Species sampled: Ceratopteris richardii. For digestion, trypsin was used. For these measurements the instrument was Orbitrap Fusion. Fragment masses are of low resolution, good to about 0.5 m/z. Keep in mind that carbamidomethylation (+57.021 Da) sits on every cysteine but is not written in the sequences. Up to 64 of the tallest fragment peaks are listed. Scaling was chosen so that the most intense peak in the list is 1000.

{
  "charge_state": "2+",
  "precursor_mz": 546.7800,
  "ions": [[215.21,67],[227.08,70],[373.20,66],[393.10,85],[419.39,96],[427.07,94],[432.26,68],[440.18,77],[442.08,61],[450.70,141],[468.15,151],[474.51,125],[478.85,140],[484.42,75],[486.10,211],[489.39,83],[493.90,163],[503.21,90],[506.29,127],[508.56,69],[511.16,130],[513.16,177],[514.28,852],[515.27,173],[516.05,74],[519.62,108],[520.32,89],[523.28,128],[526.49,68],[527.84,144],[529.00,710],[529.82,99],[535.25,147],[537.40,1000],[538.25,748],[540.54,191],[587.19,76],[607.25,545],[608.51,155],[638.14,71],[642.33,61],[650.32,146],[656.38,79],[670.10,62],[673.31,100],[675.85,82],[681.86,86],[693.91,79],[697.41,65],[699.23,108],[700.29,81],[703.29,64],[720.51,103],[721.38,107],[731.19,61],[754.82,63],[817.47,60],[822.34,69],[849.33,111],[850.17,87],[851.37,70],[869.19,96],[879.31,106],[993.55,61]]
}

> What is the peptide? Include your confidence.
VGDTITSSANK
Assignment confidence: secure
Not ruled out: -

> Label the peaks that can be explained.
373.20	b4
419.39	y4
468.15	b5-H2O
486.10	b5
506.29	y5
537.40	p-H2O(2+)
587.19	b6
607.25	y6
656.38	b7-H2O
703.29	y7-NH3
720.51	y7
993.55	y10

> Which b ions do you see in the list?
b4, b5 and b6.

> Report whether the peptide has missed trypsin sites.
No site was missed.

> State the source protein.
Translation factor GUF1 homolog, chloroplastic (KP509_02G059400, A0A8T2V9W2), residues 371 to 381.